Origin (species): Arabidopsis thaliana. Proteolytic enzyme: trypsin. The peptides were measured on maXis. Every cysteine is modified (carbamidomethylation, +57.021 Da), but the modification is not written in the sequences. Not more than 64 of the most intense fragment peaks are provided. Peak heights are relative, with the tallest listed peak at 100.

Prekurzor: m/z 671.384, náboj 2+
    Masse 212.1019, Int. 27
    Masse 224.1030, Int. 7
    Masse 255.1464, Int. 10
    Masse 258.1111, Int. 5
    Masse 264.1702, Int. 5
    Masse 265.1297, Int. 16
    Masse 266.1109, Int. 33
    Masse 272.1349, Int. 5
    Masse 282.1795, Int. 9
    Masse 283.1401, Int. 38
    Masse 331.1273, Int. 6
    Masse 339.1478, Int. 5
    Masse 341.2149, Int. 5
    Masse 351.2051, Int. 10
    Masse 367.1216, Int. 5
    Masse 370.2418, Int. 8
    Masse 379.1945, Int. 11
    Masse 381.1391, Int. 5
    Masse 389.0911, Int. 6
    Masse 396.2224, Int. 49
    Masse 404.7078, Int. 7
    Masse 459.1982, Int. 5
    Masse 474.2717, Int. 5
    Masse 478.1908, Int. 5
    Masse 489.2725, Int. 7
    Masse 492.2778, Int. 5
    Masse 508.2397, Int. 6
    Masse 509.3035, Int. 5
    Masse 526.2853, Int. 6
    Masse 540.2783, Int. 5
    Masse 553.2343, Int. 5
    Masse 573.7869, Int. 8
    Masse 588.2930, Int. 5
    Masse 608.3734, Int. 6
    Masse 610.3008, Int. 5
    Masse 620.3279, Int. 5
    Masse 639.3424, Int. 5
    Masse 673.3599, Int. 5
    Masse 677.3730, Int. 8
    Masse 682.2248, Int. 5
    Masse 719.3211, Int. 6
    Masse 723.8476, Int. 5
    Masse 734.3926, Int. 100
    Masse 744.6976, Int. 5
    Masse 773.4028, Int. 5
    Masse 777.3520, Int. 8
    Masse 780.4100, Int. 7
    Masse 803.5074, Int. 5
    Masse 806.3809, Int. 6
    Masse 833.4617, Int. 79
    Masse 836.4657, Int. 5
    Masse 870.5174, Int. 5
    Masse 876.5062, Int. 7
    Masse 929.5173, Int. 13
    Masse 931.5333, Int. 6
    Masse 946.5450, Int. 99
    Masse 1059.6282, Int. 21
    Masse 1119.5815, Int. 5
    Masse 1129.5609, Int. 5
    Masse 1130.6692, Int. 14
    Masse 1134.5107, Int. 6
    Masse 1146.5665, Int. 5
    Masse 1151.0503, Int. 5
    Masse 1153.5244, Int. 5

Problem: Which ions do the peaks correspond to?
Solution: y6 677.3730; y7 +G 734.3926; y8 +V 833.4617; y9 +I 946.5450; y10 +I 1059.6282; y11 +A 1130.6692; b2 +NP 212.1019; b3 +A 283.1401; b4 +I 396.2224; b5 +I 509.3035; b6 +V 608.3734; y2-NH3 272.1349; y9-NH3 929.5173; b3-H2O 265.1297; b3-NH3 266.1109; b4-NH3 379.1945; b5-NH3 492.2778; a3 255.1464; PAI internal 282.1795; IVGA internal 341.2149

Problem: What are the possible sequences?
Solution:
#1 NPAIIVGAGLFNR [high, 99%]

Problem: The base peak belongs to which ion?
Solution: You are looking at y7 at m/z 734.3926, which corresponds to the last 7 residues (GAGLFNR), charge 1+.

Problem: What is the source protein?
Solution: NADH dehydrogenase [ubiquinone] iron-sulfur protein 1, mitochondrial (EMB1467, Q9FGI6), residues 511 to 523; number of other genes with the same peptide: 5.

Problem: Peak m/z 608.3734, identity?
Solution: The ion observed at m/z 608.3734 is b6. It represents the first 6 residues (NPAIIV), charge 1+.

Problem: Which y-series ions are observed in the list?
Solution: y6, y7, y8, y9, y10 and y11.